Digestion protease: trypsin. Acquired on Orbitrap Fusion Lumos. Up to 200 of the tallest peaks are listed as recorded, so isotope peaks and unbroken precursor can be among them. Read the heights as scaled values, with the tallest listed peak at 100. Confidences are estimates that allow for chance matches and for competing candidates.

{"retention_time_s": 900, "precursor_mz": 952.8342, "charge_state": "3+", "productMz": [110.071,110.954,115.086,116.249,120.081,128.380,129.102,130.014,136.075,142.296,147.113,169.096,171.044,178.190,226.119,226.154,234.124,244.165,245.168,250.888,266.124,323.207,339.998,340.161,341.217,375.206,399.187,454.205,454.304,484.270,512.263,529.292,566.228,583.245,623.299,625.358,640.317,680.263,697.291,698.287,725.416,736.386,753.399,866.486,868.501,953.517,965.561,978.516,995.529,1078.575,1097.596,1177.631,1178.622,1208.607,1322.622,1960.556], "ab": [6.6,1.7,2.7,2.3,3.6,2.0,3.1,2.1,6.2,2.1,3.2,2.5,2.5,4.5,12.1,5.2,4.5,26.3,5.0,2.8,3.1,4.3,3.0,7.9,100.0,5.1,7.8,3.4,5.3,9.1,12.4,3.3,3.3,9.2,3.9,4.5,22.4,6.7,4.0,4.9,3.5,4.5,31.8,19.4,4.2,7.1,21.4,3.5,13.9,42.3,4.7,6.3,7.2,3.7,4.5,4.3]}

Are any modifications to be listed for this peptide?
No reportable modification.

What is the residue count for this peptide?
It has 25 residues.

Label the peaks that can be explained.
147.11: y1+ +K
244.17: y2+ +P
341.22: y3+ +P
454.30: y4+ +L
868.50: y8+
965.56: y9+ +P
375.21: b3+ +NFL
512.26: b4+ +H
640.32: b5+ +Q
753.40: b6+ +L
866.49: b7+ +L
995.53: b8+ +E
129.10: y1-H2O+
226.15: y2-H2O+
323.21: y3-H2O+
623.30: b5-NH3+
736.39: b6-NH3+
978.52: b8-NH3+
1078.58: b9-H2O+
1177.63: b10-H2O+
1178.62: b10-NH3+
234.12: a2+
226.12: int. PQ
266.12: int. HQ
340.16: int. PQN
399.19: int. PSVD
454.21: int. PQNN
583.25: int. PQNNE
625.36: int. PSVDLL
697.29: int. PQNNEN
110.07: imm H
120.08: imm F
245.17: y2+ isotope

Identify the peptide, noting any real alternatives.
* NFLHQLLETVPQNNENPSVDLLPPK 99%

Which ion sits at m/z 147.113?
The ion at m/z 147.113 is y1+, corresponding to the last residue (K), charge 1+.

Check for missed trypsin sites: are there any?
No missed cleavages.

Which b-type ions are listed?
b3, b4, b5, b6, b7 and b8.